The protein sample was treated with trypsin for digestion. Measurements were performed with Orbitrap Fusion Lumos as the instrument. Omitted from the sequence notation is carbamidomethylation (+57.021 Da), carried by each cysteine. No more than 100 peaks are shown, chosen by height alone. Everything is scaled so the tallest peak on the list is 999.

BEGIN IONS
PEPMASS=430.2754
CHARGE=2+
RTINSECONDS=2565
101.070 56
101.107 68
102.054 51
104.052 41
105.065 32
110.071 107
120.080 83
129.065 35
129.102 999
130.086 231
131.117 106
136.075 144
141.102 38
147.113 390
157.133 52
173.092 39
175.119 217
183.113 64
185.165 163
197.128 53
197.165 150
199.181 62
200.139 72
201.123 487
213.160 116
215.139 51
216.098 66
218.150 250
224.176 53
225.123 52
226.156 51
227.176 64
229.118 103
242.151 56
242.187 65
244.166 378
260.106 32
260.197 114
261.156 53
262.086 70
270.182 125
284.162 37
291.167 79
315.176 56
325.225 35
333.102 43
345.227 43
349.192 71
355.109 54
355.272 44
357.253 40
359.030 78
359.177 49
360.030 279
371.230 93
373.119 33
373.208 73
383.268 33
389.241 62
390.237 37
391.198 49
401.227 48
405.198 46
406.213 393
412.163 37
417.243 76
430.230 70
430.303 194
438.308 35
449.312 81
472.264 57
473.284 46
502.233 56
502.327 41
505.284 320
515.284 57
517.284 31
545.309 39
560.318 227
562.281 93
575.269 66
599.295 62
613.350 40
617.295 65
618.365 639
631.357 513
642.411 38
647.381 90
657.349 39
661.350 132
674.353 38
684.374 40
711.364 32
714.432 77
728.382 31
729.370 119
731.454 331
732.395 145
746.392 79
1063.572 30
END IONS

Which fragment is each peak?
y1 147.113
y2 218.150
y3 349.192
y4 406.213
y5 505.284
y6 618.365
y7 731.454
b2 242.187
b3 355.272
b6 642.411
y1-H2O 129.102
y1-NH3 130.086
y2-H2O 200.139
y2-NH3 201.123
y7-NH3 714.432
b2-H2O 224.176
a1 101.107
internal GMA 260.106
internal LVG 270.182
internal VGMA 359.177
internal LLVG 383.268
imm M 104.052

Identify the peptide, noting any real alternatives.
- KLLVGMAK, very strong

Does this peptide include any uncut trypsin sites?
Cleavage was missed after K1, for a total of 1.

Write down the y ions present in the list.
y1, y2, y3, y4, y5, y6 and y7.

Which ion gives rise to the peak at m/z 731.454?
m/z 731.454 is due to y7, that is, the last 7 residues (LLVGMAK), charge 1+.

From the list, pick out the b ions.
b2, b3 and b6.